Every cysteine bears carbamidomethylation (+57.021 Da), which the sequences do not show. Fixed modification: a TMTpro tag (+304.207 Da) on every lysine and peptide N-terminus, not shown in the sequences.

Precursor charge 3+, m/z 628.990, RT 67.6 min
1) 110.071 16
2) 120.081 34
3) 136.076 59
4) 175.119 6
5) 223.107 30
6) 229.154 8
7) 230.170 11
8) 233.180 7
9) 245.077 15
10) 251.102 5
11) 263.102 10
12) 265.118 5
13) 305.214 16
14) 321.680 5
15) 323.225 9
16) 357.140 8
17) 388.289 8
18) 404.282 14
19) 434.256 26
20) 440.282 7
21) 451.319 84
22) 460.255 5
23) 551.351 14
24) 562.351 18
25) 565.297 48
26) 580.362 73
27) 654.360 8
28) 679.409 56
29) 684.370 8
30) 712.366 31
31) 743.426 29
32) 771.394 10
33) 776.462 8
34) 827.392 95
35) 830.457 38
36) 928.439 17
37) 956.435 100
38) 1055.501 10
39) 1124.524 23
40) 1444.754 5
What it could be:
1. EMFDEVSYEK	99%
Mods: only the fixed ones
Molecular formula: C72[13C]14H131N13[15N]4O27S
Calculated monoisotopic mass: 1883.9472 Da
Share of listed intensity explained: 79%
Bonds covered: 9 of 9
Precursor neutral mass: 1883.948 Da
Residues the ladder does not order: none
Marked peaks: 120.08 = Imm-F, 136.08 = Imm-Y, 223.11 = SY-CO internal, 245.08 = DE internal, 251.10 = SY internal, 263.10 = FD internal, 305.21 = tag ion, 434.26 = b1, 451.32 = y1, 562.35 = y2-H2O, 565.30 = b2, 580.36 = y2, 684.37 = a3, 712.37 = b3, 743.43 = y3, 827.39 = b4, 830.46 = y4, 928.44 = a5, 956.44 = b5, 1055.50 = b6, 1124.52 = b7-H2O

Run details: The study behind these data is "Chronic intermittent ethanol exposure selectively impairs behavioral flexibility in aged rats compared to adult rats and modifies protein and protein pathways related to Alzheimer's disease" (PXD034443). Derived from Rattus norvegicus. Sample conditions: material: hippocampus; time: aged (70 weeks old at start); tmt mix: ethanol gavage and water gavage rats; fraction: 17. The proteins were cleaved with trypsin. Data were collected on Q Exactive HF.